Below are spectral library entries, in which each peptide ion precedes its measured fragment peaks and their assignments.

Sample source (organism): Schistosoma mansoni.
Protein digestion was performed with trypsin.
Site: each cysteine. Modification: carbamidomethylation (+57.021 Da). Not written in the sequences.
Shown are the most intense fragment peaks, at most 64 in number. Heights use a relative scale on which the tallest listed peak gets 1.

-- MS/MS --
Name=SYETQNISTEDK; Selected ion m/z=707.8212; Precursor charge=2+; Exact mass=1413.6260
#mass/charge	relative abundance	annotation
99.783	0.03
101.071	0.04	immonium Q
103.555	0.02
112.648	0.02
116.548	0.02
119.081	0.02
126.135	0.02
128.439	0.01
128.737	0.02
129.102	0.13	y1-H2O
130.086	0.08	y1-NH3
136.076	0.15	immonium Y
147.113	0.05	y1
149.350	0.02
160.075	0.02
173.835	0.01
178.087	0.03
185.092	0.02
185.165	0.03
199.890	0.02
213.087	0.04	ET-H2O internal
219.150	0.05
223.108	1.00	a2
230.113	0.02	TQ internal
231.098	0.03	ET internal
239.154	0.13
242.702	0.02
245.716	0.02
247.144	0.03
249.124	0.03
251.102	0.23	b2
262.140	0.12	y2
265.119	0.02
270.353	0.02
317.893	0.03
360.281	0.02
373.172	0.03	y3-H2O
380.146	0.03	b3
394.769	0.04
394.844	0.03
394.881	0.08
394.920	0.11
394.944	0.03
488.690	0.03
492.231	0.12	y4
545.482	0.03
579.262	0.41	y5
692.349	0.05	y6
806.387	0.23	y7
934.442	0.06	y8
1035.494	0.28	y9
1090.594	0.04
1146.522	0.05	y10-H2O
1164.534	0.23	y10
1168.489	0.05
Reliability: confident

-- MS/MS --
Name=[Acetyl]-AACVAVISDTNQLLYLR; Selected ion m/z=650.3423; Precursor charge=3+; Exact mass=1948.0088
#mass/charge	relative abundance	annotation
136.076	0.20	immonium Y
140.447	0.06
143.118	0.10	VA-CO internal
146.394	0.06
146.689	0.07
147.114	0.08
158.132	0.06
162.822	0.06
170.303	0.06
171.113	0.15	VA internal
174.291	0.07
175.119	0.31	y1
176.004	0.06
183.113	0.07
183.373	0.07
185.092	0.13	b2
185.165	0.13
194.900	0.06
200.242	0.06
202.119	0.15
203.067	0.07	SD internal
232.112	0.11
234.578	0.06
240.134	0.09
254.113	0.50
288.203	0.16	y2
291.114	0.06
331.145	0.12	ACV internal
338.617	0.07
345.122	0.23	b3
353.182	0.19
359.028	0.15
387.465	0.07
444.193	0.13	b4
451.268	0.32	y3
486.619	0.07
515.227	0.28	b5
564.351	0.45	y4
653.031	0.12
677.433	0.41	y5
707.075	0.15
805.483	0.10	y6
919.537	0.15	y7
949.390	0.10
1154.292	0.12
1197.245	0.11
1208.043	0.11
1222.640	1.00	y10
1231.942	0.12
1335.708	0.17	y11
1403.493	0.11
1513.030	0.12
1568.457	0.15
1568.692	0.72
1972.734	0.15
1996.252	0.14
2002.643	0.15
Reliability: confident

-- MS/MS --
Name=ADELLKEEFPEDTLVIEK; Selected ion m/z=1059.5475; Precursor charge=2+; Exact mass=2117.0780
#mass/charge	relative abundance	annotation
147.113	0.38	y1
175.119	0.17
185.165	0.09
187.071	0.55	b2
204.086	0.11
215.139	0.08	TL internal
227.103	0.11	PE internal
238.260	0.06
242.186	0.14	LK internal
243.134	0.39	EL internal
258.145	0.40	y2-H2O
276.156	0.38	y2
300.155	0.07
303.502	0.06
315.409	0.06
316.114	1.00	b3
338.208	0.08
342.129	0.33	PED internal
358.161	0.13	DEL internal
383.193	0.08
389.239	0.55	y3
392.734	0.08
392.762	0.22
392.799	0.15
401.203	0.14	a4
415.979	0.06
425.166	0.23
429.198	1.00	b4
443.178	0.14	PEDT internal
446.230	0.08
446.274	0.07
451.227	0.06
481.967	0.06
488.308	0.33	y4
497.261	0.11
534.255	0.16	KEEF internal
538.252	0.11
542.282	0.41	b5
556.261	0.16	PEDTL internal
601.390	0.08	y5
647.340	0.13
655.329	0.23	PEDTLV internal
702.441	0.13	y6
751.841	0.10
781.410	0.13	b7-H2O
799.415	0.18	b7
801.412	0.12
802.395	0.08
854.015	0.09
928.459	0.38	b8
1042.482	0.11
1043.564	0.85	y9
1075.528	1.00	b9
1190.627	0.63	y10
1220.562	0.11
1301.656	0.22	y11-H2O
1319.669	0.27	y11
1403.476	0.11
1430.696	0.19	y12-H2O
1448.703	0.84	y12
1570.917	0.39
1571.167	0.88
1576.807	0.34	y13
1689.870	0.15	y14
Reliability: confident

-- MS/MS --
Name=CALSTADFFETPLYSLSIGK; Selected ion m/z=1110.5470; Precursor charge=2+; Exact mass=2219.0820
#mass/charge	relative abundance	annotation
183.149	0.05	PL-CO internal
186.124	0.05	y2-H2O
187.053	0.04
201.123	0.05	LS internal
204.080	0.47	a2
204.134	0.21	y2
211.145	0.08	PL internal
212.103	0.03
232.075	0.88	b2
277.118	0.03	FE internal
280.166	0.05
284.160	0.04
288.120	0.05	TAD internal
303.112	0.03
303.504	0.06
317.219	0.09	y3
319.106	0.03
328.133	0.03
339.130	0.03
345.159	1.00	b3
346.214	0.03
374.208	0.11	PLY internal
378.168	0.03	FET internal
392.050	0.04
393.251	0.03
404.250	0.33	y4
414.180	0.10	b4-H2O
432.191	0.07	b4
433.210	0.03
443.228	0.04
461.239	0.06	PLYS internal
470.229	0.03
485.240	0.03
487.866	0.03
497.217	0.03
504.209	0.05
517.336	0.18	y5
546.328	0.04
551.260	0.03
556.314	0.05
604.366	0.37	y6
640.266	0.03
643.345	0.07
719.304	0.05	b7
744.397	0.04
756.432	0.05
767.430	0.23	y7
826.355	0.03
932.480	0.04
977.566	0.95	y9
1046.553	0.05
1078.615	0.45	y10
1186.980	0.04
1189.636	0.05	y11-H2O
1207.656	0.44	y11
1215.509	0.04
1354.725	0.36	y12
1399.745	0.04
1501.785	0.27	y13
1568.311	0.26
1616.813	0.35	y14
1687.849	0.21	y15
1788.875	0.06
1875.922	0.12	y17
Reliability: confident

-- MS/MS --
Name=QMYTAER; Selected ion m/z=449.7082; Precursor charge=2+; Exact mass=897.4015
#mass/charge	relative abundance	annotation
70.065	0.15
72.082	0.09
74.061	0.08	immonium T
83.061	0.10
84.045	0.15	immonium E-H2O
84.081	0.15
86.097	0.22
87.056	0.05
101.071	0.14	a1
102.055	0.05	immonium E
104.053	0.35	immonium M
110.072	0.16
112.087	0.04	immonium R-NH3
115.050	0.02
115.087	0.04
116.071	0.02
120.081	0.07
129.102	0.16
130.086	0.06
136.076	0.83	immonium Y
147.113	0.04
158.092	0.06	y1-NH3
166.097	0.10
167.081	0.38
173.092	0.02	TA internal
175.119	0.40	y1
184.108	0.18
185.056	0.02
187.144	0.02
192.102	0.03
201.087	0.02	AE internal
214.101	0.34
215.085	0.05
232.111	0.08	a2
237.123	0.05	YT-CO internal
242.096	0.21	b2-H2O
243.081	0.06	b2-NH3
247.108	0.03	YT-H2O internal
265.119	0.05	YT internal
269.125	0.04
287.135	0.05	y2-NH3
304.162	0.07	y2
321.156	0.02
338.183	0.07
358.173	0.03	y3-NH3
363.025	0.02
375.199	0.36	y3
381.178	0.02
403.157	0.04
405.160	0.02	b3-H2O
440.705	0.07	precursor-H2O^2
459.222	0.02	y4-NH3
467.224	0.03
476.247	0.75	y4
489.183	0.02
522.231	0.03
596.267	0.09
621.302	0.12	y5-H2O
622.286	0.04	y5-NH3
639.311	1.00	y5
655.330	0.02
711.296	0.07
768.316	0.24
770.350	0.08	y6
Reliability: confident